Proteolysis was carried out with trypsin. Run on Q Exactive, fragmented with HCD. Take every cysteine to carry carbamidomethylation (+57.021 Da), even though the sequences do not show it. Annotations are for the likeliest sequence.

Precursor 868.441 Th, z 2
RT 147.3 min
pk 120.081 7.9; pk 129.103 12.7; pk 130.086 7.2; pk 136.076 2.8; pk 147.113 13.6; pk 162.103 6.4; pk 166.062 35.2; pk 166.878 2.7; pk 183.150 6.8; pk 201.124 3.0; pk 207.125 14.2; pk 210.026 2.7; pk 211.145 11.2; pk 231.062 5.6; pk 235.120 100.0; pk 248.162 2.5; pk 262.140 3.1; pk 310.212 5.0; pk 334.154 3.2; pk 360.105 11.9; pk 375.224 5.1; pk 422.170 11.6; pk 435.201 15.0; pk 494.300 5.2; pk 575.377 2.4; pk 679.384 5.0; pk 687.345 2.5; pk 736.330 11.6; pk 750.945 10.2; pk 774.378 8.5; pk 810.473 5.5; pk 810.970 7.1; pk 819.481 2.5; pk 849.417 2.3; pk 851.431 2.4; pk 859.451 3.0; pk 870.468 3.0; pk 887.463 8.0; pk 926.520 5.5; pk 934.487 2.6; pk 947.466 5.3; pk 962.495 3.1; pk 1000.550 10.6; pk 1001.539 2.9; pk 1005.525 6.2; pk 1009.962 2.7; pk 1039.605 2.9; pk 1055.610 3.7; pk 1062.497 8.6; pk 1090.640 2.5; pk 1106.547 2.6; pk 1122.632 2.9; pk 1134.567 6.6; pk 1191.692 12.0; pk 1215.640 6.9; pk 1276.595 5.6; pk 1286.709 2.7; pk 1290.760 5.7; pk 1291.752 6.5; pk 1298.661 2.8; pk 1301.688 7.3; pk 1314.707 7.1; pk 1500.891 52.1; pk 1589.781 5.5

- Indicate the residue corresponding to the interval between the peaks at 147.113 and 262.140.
  The two peaks differ by 115.027; this matches aspartate (D), residue mass 115.027.

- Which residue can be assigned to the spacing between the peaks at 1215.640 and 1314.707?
  The spacing of 99.067 matches valine (V), whose residue mass is 99.068.

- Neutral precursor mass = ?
  By the relation M = (m/z − 1.00728) × 2, M is 1734.867 Da.

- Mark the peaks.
  147.113 y1; 262.140 y2; 422.170 y3; 736.330 y6; 849.417 y7; 962.495 y8; 1301.688 y11; 435.201 b3; 774.378 b6; 887.463 b7; 1000.550 b8; 1215.640 b10; 1314.707 b11; 1589.781 b13; 129.103 y1-H2O; 130.086 y1-NH3; 1286.709 a11; 136.076 Imm-Y

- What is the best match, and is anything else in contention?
  YRDPLEIISQVCDK (very strong)

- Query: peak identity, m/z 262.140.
  The peak at m/z 262.140 is assigned to y2, which represents the last 2 residues (DK), charge 1+.

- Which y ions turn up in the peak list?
  y1, y2, y3, y6, y7, y8 and y11.

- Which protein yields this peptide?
  Immunity-related GTPase family M protein 3 (Igtp, Q9DCE9), residues 266 to 279.